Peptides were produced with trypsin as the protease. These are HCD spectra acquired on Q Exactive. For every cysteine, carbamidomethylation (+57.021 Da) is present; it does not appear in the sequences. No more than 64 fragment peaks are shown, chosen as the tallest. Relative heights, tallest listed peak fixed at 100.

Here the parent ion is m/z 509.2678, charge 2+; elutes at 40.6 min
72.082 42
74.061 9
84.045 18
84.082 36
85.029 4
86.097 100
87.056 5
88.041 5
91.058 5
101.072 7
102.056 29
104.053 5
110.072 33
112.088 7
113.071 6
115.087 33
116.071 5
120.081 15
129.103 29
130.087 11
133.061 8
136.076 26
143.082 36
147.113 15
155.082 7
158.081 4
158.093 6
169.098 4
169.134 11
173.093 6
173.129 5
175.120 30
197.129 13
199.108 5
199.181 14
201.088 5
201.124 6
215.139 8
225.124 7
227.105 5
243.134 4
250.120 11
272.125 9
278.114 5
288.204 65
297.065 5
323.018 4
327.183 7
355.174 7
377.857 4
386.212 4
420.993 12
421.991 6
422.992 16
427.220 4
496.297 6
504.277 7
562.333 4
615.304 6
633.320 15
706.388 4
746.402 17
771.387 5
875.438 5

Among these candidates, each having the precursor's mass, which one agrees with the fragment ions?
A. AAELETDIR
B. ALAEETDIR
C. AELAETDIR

A

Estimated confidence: very strong
Marked peaks:
  175.120 y1
  288.204 y2
  504.277 y4
  633.320 y5
  746.402 y6
  875.438 y7
  143.082 b2
  272.125 b3
  615.304 b6
  158.093 y1-NH3
  115.087 a2
  74.061 immonium T
  84.045 immonium E-H2O
  86.097 immonium L/I
  88.041 immonium D
  102.056 immonium E
  112.088 immonium R-NH3